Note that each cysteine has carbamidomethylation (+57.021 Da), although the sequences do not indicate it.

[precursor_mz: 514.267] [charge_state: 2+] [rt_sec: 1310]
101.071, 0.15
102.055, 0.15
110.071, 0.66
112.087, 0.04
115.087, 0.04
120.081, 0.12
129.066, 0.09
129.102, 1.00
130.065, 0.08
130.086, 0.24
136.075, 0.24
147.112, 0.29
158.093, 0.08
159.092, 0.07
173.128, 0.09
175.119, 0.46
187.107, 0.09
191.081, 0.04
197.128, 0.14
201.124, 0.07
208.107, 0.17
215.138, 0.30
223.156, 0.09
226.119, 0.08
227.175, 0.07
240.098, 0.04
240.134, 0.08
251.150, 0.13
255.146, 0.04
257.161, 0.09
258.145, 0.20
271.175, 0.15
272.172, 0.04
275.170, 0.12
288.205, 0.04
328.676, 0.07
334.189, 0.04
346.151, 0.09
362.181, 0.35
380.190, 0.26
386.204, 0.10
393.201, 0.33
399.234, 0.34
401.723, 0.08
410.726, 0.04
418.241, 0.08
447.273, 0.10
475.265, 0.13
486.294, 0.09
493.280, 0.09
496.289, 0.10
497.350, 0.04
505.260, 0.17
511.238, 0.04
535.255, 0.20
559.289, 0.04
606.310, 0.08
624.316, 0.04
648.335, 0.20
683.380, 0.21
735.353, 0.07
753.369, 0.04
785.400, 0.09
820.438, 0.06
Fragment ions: {"immonium Q": 101.071, "a1": 102.055, "immonium H": 110.071, "y1-H2O": 129.102, "y1-NH3": 130.086, "y1": 147.112, "a2": 215.138, "int(LH-CO)": 223.156, "int(LH)": 251.150, "y2-H2O": 257.161, "y2-NH3": 258.145, "y2": 275.170, "b3-H2O": 362.181, "b3": 380.190, "y3-H2O": 386.204, "y6++": 393.201, "b4-H2O": 475.265, "b4": 493.280, "precursor-H2O++": 505.260, "y4": 535.255, "b5-H2O": 606.310, "b5": 624.316, "y5": 648.335, "b6-H2O": 735.353, "b6": 753.369, "y6": 785.400}
Best candidate: ELHIMEQK (confidence 0.99)
Calculated mass: 1026.5168 Da
Backbone bonds with an ion: 6 of 7
Protein: Coiled-coil domain-containing protein 40 (CCDC40, Q4G0X9)
Organism: Homo sapiens
Precursor neutral mass: 1026.519 Da
Residues whose order the peaks leave open: E1-L2

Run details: In terms of species, the sample is from Homo sapiens. Recorded for this sample: material: ejaculated spermatozoa. Digested with trypsin. Ions fragmented via HCD.